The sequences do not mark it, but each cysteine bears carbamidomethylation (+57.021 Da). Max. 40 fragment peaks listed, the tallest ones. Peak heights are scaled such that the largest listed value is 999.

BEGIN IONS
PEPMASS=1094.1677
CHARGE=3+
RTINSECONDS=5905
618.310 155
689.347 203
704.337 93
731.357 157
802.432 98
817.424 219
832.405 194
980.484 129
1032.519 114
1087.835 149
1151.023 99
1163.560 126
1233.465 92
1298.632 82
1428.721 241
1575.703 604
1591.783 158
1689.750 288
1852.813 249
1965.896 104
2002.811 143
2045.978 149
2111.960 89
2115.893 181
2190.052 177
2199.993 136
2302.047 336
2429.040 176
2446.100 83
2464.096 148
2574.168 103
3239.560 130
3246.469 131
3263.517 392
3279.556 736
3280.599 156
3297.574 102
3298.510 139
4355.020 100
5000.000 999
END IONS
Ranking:
#1 VWAFEALYTSFIYNPEEDDSTLADNLEK: fairly confident, 90%
Mods: none
Monoisotopic mass: 3279.5136 Da
Matched intensity: 38%
Protein: Vitellogenin domain-containing protein (XAT740_LOCUS35819, A0A815NMY1)
Precursor neutral mass: 3279.481 Da
Labelled peaks:
mz,ion
618.310,y5
689.347,y6
704.337,b6
802.432,y7
817.424,b7
980.484,b8
1151.023,y20²⁺
1428.721,b12
1575.703,y14
1591.783,b13
1689.750,y15
1852.813,y16
1965.896,y17
2199.993,y19
2446.100,y21-H2O
2464.096,y21
2574.168,b22-H2O

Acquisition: Sample: Adineta vaga. Experimental condition: material: whole animal soluble protein extract. The digest was prepared with trypsin. Analysis was carried out on timsTOF Pro.